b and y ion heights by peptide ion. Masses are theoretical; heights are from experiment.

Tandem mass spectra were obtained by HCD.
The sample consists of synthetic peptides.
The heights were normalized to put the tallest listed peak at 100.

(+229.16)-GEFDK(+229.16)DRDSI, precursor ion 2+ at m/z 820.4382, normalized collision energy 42
```text
219.134 <3> "y2+",
287.192 <23> "b1+",
416.234 <55> "b2+",
481.777 <28> "y6++",
490.262 <100> "y4+",
518.297 <4> "b5++",
563.303 <13> "b3+",
575.811 <39> "b6++",
605.289 <12> "y5+",
612.825 <4> "y8++",
653.861 <16> "b7++",
678.330 <98> "b4+",
711.375 <36> "b8++",
754.891 <19> "b9++",
962.547 <59> "y6+",
1150.615 <15> "b6+",
1224.642 <12> "y8+"
```

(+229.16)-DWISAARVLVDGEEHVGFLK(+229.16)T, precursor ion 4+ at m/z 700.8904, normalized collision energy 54
```text
345.197 <100> "b1+",
477.323 <26> "y2+",
515.288 <21> "b7++",
531.276 <49> "b2+",
564.822 <7> "b8++",
590.407 <10> "y3+",
621.364 <10> "b9++",
644.361 <28> "b3+",
670.898 <6> "b10++",
728.411 <32> "b11++",
731.393 <20> "b4+",
737.476 <4> "y4+",
756.922 <6> "b12++",
757.428 <7> "y19+++",
794.497 <11> "y5+",
802.430 <22> "b5+",
821.444 <6> "b13++",
873.467 <13> "b6+",
1455.816 <4> "b11+"
```

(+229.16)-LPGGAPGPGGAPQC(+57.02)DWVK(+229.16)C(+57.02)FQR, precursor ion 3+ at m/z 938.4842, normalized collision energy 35
```text
175.119 <27> "y1+",
303.178 <4> "y2+",
343.254 <100> "b1+",
440.307 <4> "b2+",
450.246 <6> "y3+",
484.271 <4> "y5++",
497.328 <5> "b3+",
533.805 <4> "y6++",
554.350 <17> "b4+",
610.277 <15> "y4+",
625.387 <60> "b5+",
626.845 <52> "y7++",
764.374 <5> "y9++",
779.461 <18> "b7+",
876.929 <55> "y11++",
912.448 <11> "y12++",
940.958 <8> "y13++",
967.534 <15> "y5+",
969.469 <8> "y14++",
990.557 <11> "b10+",
1017.996 <28> "y15++",
1046.506 <17> "y16++",
1061.594 <20> "b11+",
1066.603 <9> "y6+",
1095.033 <86> "y17++",
1130.551 <5> "y18++",
1159.062 <7> "y19++",
1187.573 <9> "y20++",
1236.099 <62> "y21++",
1252.682 <38> "y7+",
1320.167 <7> "b21++",
1367.709 <8> "y8+",
1527.740 <9> "y9+",
1561.763 <5> "b15+",
1752.851 <19> "y11+"
```

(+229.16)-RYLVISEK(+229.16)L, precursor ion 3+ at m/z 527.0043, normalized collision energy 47
```text
132.102 <6> "y1+",
193.639 <71> "b1++",
275.171 <53> "b2++",
331.713 <62> "b3++",
381.247 <39> "b4++",
386.271 <52> "b1+",
437.789 <15> "b5++",
481.305 <14> "b6++",
489.360 <63> "y2+",
545.827 <13> "b7++",
549.335 <24> "b2+",
618.402 <38> "y3+",
662.419 <49> "b3+",
705.434 <100> "y4+",
761.487 <43> "b4+",
818.518 <21> "y5+",
874.571 <7> "b5+",
917.587 <7> "y6+",
961.603 <4> "b6+",
1090.646 <12> "b7+"
```

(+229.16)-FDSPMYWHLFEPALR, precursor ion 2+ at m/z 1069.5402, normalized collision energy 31
```text
175.119 <23> "y1+",
288.203 <6> "y2+",
377.239 <15> "b1+",
456.293 <75> "y4+",
492.266 <100> "b2+",
579.298 <34> "b3+",
585.336 <5> "y5+",
647.300 <11> "b8++",
703.842 <11> "b9++",
732.404 <13> "y6+",
777.376 <10> "b10++",
780.395 <8> "y12++",
807.391 <13> "b5+",
841.897 <17> "b11++",
845.488 <14> "y7+",
970.454 <15> "b6+",
982.547 <15> "y8+",
1156.533 <9> "b7+",
1168.626 <10> "y9+",
1293.592 <8> "b8+",
1559.783 <10> "y12+",
1646.815 <8> "y13+"
```

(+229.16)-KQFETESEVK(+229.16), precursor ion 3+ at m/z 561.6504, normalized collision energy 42
```text
243.666 <5> "b2++",
317.200 <3> "b3++",
376.276 <100> "y1+",
475.344 <66> "y2+",
486.324 <87> "b2+",
604.387 <21> "y3+",
633.392 <20> "b3+",
691.419 <38> "y4+",
762.435 <20> "b4+",
820.461 <7> "y5+",
863.482 <3> "b5+",
921.509 <7> "y6+"
```

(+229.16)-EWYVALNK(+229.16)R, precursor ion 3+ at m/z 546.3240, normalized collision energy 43
```text
175.119 <69> "y1+",
266.692 <7> "y2++",
323.714 <4> "y3++",
359.213 <93> "b1+",
380.256 <5> "y4++",
415.774 <10> "y5++",
465.308 <12> "y6++",
532.377 <2> "y2+",
545.292 <83> "b2+",
546.840 <18> "y7++",
639.880 <32> "y8++",
646.420 <8> "y3+",
708.355 <100> "b3+",
731.927 <11> "b8++",
759.504 <10> "y4+",
807.424 <43> "b4+",
830.541 <24> "y5+",
878.461 <25> "b5+",
929.609 <14> "y6+",
991.545 <6> "b6+",
1092.673 <11> "y7+",
1105.588 <5> "b7+",
1278.752 <2> "y8+"
```

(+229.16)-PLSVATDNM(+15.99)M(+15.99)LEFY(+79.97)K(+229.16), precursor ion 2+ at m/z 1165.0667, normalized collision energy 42
```text
327.223 <5> "b1+",
376.276 <52> "y1+",
440.307 <62> "b2+",
527.339 <100> "b3+",
619.305 <18> "y2+",
626.407 <44> "b4+",
697.445 <35> "b5+",
766.374 <25> "y3+",
798.492 <11> "b6+",
895.416 <2> "y4+",
913.519 <30> "b7+",
1008.500 <6> "y5+",
1027.562 <14> "b8+"
```

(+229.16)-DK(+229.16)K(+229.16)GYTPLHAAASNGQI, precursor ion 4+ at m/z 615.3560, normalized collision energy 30
```text
132.102 <29> "y1+",
260.160 <4> "y2+",
345.197 <9> "b1+",
460.953 <6> "b6+++",
530.999 <56> "b8+++",
576.685 <88> "b9+++",
600.364 <100> "b10+++",
624.043 <80> "b11+++",
647.722 <36> "b12+++",
676.733 <18> "b13+++",
690.926 <16> "b6++",
705.409 <7> "y16+++",
714.747 <22> "b14+++",
733.755 <72> "b15+++",
776.441 <14> "b16+++",
795.995 <55> "b8++",
864.524 <12> "b9++",
900.043 <11> "b10++",
971.080 <4> "b12++"
```

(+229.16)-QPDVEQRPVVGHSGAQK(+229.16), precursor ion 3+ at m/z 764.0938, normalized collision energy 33
```text
358.229 <100> "b1+",
376.276 <27> "y1+",
428.746 <5> "y6++",
457.256 <3> "y7++",
504.334 <11> "y2+",
541.793 <11> "b7++",
570.308 <46> "b3+",
575.371 <8> "y3+",
604.851 <5> "y10++",
632.393 <22> "y4+",
669.377 <16> "b4+",
717.899 <3> "b11++",
719.425 <30> "y5+",
746.931 <30> "y12++",
786.428 <3> "b12++",
798.419 <19> "b5+",
811.452 <3> "y13++",
856.484 <11> "y6+",
858.455 <8> "b14++",
860.986 <38> "y14++",
893.974 <5> "b15++",
913.505 <24> "y7+",
918.500 <5> "y15++",
926.478 <8> "b6+",
967.026 <78> "y16++",
1012.574 <14> "y8+",
1208.695 <27> "y10+"
```

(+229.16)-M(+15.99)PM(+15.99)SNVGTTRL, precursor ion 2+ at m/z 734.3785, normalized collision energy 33
```text
288.203 <5> "y2+",
377.206 <100> "b1+",
389.251 <5> "y3+",
490.298 <2> "y4+",
546.279 <13> "y10++",
547.320 <7> "y5+",
621.294 <2> "b3+",
668.831 <17> "b10++",
760.431 <10> "y7+",
822.369 <4> "b5+",
847.463 <9> "y8+",
921.437 <4> "b6+",
978.459 <4> "b7+",
1079.506 <2> "b8+",
1091.551 <42> "y10+"
```

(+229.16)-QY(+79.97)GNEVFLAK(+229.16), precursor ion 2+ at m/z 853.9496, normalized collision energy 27
```text
358.229 <39> "b1+",
376.276 <100> "y1+",
447.313 <73> "y2+",
560.397 <40> "y3+",
601.258 <18> "b2+",
658.280 <6> "b3+",
707.465 <49> "y4+",
772.323 <13> "b4+",
806.534 <27> "y5+",
901.365 <32> "b5+",
935.576 <8> "y6+",
1000.434 <35> "b6+",
1049.619 <6> "y7+",
1106.641 <11> "y8+",
1147.502 <19> "b7+",
1260.586 <25> "b8+",
1331.623 <22> "b9+",
1349.670 <15> "y9+"
```